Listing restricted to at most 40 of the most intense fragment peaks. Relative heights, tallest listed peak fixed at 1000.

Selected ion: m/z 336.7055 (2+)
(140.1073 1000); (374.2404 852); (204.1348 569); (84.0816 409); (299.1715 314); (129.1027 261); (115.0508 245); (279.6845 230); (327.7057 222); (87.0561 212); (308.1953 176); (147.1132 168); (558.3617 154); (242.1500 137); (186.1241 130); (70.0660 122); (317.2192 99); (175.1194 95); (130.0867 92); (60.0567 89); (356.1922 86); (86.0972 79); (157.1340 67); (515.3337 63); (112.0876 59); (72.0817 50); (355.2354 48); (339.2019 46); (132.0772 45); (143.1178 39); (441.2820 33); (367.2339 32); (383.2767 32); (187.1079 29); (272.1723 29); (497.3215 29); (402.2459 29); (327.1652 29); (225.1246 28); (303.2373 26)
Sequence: GGK[Propionyl]GLGK 0.90
Molecular formula: C29H53N9O9
Monoisotopic mass: 671.3966 Da
Precursor mass error: -0.3 ppm
Matched intensity: 67%
Backbone bonds with an ion: 6 of 6
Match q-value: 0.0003
Source protein: Histone H4 (H4C1, P62805)
Location: 7-13
Taxon: Homo sapiens
Residues whose order the peaks leave open: none
Peak annotations:
84.0816 imm K-17
86.0972 imm L/I
87.0561 a2
115.0508 b2
129.1027 y1-18
130.0867 y1-17
147.1132 y1
186.1241 y2-18
187.1079 y2-17
204.1348 y2
242.1500 int GK[Propionyl]
279.6845 y5^2
299.1715 b3
308.1953 y6^2
317.2192 y3
355.2354 int K[Propionyl]GL
356.1922 b4
374.2404 y4
558.3617 y5

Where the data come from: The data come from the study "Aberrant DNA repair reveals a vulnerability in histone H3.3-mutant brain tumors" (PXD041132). Organism(s): Homo sapiens. Sample conditions: strain: U2OS; material: cells (histone gel bands from total extract). Proteins were cut into peptides with trypsin. How were the spectra acquired? On Q Exactive HF, using HCD.